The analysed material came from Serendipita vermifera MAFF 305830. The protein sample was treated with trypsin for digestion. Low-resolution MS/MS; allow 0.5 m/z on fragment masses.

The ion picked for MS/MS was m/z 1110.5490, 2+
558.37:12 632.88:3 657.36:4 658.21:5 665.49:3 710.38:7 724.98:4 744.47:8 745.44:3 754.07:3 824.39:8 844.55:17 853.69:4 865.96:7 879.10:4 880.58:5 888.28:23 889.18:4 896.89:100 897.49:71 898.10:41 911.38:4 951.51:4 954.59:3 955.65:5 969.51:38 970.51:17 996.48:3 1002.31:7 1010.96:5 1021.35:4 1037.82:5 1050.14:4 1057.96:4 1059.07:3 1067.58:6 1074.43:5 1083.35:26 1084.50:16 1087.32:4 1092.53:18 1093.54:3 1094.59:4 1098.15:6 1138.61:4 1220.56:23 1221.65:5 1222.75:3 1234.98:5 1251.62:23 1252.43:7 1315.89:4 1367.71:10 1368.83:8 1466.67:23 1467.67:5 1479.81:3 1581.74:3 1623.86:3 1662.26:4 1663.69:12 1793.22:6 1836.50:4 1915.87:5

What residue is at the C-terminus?
Serine, S.

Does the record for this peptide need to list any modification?
No, none to report.

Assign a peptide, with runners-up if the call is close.
AQIDPNDVFHNPQSVRPAQS
Estimated confidence: 99%

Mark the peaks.
558.37: y5 | 657.36: y6 | 744.47: y7 | 745.44: y7 13C | 896.89: y16(2+) | 951.51: y9-18 | 954.59: y17(2+) | 969.51: y9 | 970.51: y9 13C | 1220.56: y11 | 1221.65: y11 13C | 1251.62: b11 | 1252.43: b11 13C | 1367.71: y12 | 1368.83: y12 13C | 1466.67: y13 | 1467.67: y13 13C | 1581.74: y14 | 1915.87: b17

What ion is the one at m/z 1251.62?
For m/z 1251.62, the assignment is b11: the first 11 residues (AQIDPNDVFHN), charge 1+.

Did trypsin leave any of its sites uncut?
Missed cleavages: none.

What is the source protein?
Glucooligosaccharide oxidase (M408DRAFT_235662, A0A0C3BJJ0), residues 457 to 476.